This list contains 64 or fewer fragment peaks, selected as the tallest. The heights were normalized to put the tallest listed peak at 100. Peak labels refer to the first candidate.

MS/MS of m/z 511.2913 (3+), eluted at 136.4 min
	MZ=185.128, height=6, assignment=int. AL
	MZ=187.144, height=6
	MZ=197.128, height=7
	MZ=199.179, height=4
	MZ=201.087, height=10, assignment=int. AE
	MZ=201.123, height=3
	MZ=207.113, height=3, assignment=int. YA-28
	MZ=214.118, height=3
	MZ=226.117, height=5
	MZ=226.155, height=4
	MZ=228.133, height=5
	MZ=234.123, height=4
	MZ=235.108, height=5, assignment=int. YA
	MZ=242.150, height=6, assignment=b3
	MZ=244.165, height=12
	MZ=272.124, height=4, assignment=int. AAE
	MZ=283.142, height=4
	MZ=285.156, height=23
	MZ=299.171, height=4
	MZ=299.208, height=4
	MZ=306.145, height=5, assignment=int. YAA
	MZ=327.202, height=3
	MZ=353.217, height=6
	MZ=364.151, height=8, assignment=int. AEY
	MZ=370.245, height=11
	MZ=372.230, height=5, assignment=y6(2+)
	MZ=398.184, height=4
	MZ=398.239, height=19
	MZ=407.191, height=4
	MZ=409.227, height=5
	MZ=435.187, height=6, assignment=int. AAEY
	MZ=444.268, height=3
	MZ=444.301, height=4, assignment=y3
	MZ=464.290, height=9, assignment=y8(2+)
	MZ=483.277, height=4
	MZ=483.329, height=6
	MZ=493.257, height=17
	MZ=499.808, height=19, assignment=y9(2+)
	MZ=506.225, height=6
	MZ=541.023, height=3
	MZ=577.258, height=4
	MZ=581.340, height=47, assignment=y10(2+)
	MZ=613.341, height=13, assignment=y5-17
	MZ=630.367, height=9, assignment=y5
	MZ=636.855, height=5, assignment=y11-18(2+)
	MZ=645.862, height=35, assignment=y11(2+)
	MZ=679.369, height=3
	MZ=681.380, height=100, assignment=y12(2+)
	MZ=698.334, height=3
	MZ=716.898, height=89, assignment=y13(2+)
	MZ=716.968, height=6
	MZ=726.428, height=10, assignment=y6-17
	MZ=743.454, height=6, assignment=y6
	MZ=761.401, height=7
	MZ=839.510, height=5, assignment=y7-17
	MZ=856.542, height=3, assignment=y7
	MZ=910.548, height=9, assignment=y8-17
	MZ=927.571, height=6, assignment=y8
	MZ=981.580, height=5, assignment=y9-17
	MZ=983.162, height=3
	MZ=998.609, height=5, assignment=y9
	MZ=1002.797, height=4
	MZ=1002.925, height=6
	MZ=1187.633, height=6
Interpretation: VAAEYAALLGELRR
Est. probability: 0.99
Modified residues: none
Monoisotopic mass: 1530.8518 Da
Mass error: +0.2 ppm
Protein's organism: Chlorobaculum tepidum
Neutral mass: 1530.852 Da
Stretches of unproven order: G10-E11, L12-R14

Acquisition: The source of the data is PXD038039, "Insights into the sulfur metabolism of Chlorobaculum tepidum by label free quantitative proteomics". Sample origin: Chlorobaculum tepidum TLS. The sample: material: whole cell lysate; time: 20 hours post incubation. Enzyme used for proteolysis: trypsin. Fragmentation: HCD.